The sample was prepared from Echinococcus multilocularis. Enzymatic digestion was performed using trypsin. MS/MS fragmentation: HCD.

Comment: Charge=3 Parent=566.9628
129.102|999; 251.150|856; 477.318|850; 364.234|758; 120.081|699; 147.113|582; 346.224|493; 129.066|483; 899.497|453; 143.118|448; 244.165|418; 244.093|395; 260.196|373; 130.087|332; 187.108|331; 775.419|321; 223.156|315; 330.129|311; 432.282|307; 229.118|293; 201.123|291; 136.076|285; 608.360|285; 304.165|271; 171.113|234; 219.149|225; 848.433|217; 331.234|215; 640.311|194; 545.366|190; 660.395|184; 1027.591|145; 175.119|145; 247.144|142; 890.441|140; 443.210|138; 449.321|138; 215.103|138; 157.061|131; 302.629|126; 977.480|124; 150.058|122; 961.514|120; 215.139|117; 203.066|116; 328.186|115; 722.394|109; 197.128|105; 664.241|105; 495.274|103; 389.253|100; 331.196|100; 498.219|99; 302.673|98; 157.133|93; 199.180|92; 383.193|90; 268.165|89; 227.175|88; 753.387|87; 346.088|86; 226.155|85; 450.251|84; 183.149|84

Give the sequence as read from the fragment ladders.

From precursor m/z 566.9628 and charge 3+, the neutral mass comes to 1697.867 Da.

The y series is read from the C-terminus and starts from water plus a proton (19.018):
y1 147.113: +128.095 = K
y2 260.196: +113.083 = L/I
y3 331.234: +71.038 = A
y4 432.282: +101.048 = T
y5 545.366: +113.084 = L/I
y6 660.395: +115.029 = D
y7 775.419: +115.024 = D
y8 890.441: +115.022 = D
y9 977.480: +87.039 = S
The gap from the last y ion to the whole peptide (MH+) is 721.39, which corresponds to an unresolved gap

The b ions, taken from the N-terminus, build up from a proton (1.007):
b2 251.150: +250.143 = tentatively H + L/I, order unknown
b3 364.234: +113.084 = L/I
b4 477.318: +113.084 = L/I
b5 608.360: +131.042 = M

The complement of y 977.480 lies 114.04 from b 608.360: N

Partial sequence: {250.143}LLMNSDDDLTALK. Each L may be isoleucine.

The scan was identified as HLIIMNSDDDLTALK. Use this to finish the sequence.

HL weighs 250.143, for the gap of 250.143.
Whole peptide: calculated 1697.866 Da, measured 1697.867.

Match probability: 99%
Marked peaks:
129.102  y1-H2O
130.087  y1-NH3
147.113  y1
223.156  a2
251.150  b2
260.196  y2
331.234  y3
346.088  int. DDD
346.224  b3-H2O
364.234  b3
432.282  y4
449.321  a4
477.318  b4
545.366  y5
608.360  b5
660.395  y6
775.419  y7
890.441  y8
977.480  y9